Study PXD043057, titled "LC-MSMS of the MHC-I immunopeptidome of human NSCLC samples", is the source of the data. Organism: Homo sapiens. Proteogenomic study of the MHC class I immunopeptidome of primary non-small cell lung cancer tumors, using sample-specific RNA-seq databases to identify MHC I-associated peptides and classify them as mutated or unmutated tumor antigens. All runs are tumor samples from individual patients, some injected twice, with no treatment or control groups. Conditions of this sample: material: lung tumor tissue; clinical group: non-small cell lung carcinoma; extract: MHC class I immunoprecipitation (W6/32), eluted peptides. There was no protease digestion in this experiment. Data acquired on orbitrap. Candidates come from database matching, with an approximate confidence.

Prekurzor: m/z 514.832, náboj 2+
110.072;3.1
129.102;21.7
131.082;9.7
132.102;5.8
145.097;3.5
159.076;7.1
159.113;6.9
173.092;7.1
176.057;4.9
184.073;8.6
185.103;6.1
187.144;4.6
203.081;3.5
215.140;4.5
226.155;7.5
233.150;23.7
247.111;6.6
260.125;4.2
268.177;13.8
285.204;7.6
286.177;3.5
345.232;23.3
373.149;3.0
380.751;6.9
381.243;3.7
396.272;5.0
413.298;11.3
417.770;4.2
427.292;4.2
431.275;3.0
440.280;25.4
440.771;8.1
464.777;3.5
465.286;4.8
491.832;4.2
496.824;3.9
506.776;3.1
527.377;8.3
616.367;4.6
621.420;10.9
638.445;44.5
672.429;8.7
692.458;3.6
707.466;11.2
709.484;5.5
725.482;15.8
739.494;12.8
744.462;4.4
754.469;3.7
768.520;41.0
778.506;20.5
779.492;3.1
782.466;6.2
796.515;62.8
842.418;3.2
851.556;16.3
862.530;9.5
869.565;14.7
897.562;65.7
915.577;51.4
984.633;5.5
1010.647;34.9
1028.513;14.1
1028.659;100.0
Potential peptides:
#1 KRKPKSATL (0.99)
Elemental formula: C45H85N15O12
Calculated monoisotopic mass: 1027.6502 Da
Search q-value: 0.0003
Taxon: Homo sapiens
Residues the ladder does not order: K1-R2, P4-K5
Interpreted peaks:
110.072;3.1 none
129.102;21.7 none
131.082;9.7 int(SA-CO)
132.102;5.8 y1
145.097;3.5 int(AT-CO)
159.076;7.1 int(SA)
159.113;6.9 none
173.092;7.1 int(AT)
176.057;4.9 none
184.073;8.6 none
185.103;6.1 none
187.144;4.6 none
203.081;3.5 none
215.140;4.5 y2-H2O
226.155;7.5 int(KP)
233.150;23.7 y2
247.111;6.6 none
260.125;4.2 int(SAT)
268.177;13.8 b2-NH3
285.204;7.6 b2
286.177;3.5 y3-H2O
345.232;23.3 none
373.149;3.0 none
380.751;6.9 none
381.243;3.7 none
396.272;5.0 b3-NH3
413.298;11.3 b3
417.770;4.2 none
427.292;4.2 none
431.275;3.0 none
440.280;25.4 b8-H2O 2+
440.771;8.1 b8-NH3 2+
464.777;3.5 none
465.286;4.8 none
491.832;4.2 none
496.824;3.9 none
506.776;3.1 none
527.377;8.3 none
616.367;4.6 y6
621.420;10.9 b5-NH3
638.445;44.5 b5
672.429;8.7 none
692.458;3.6 none
707.466;11.2 b6-H2O
709.484;5.5 none
725.482;15.8 b6
739.494;12.8 none
744.462;4.4 y7
754.469;3.7 none
768.520;41.0 a7
778.506;20.5 b7-H2O
779.492;3.1 b7-NH3
782.466;6.2 none
796.515;62.8 b7
842.418;3.2 none
851.556;16.3 none
862.530;9.5 none
869.565;14.7 a8
897.562;65.7 b8
915.577;51.4 none
984.633;5.5 none
1010.647;34.9 none
1028.513;14.1 none
1028.659;100.0 p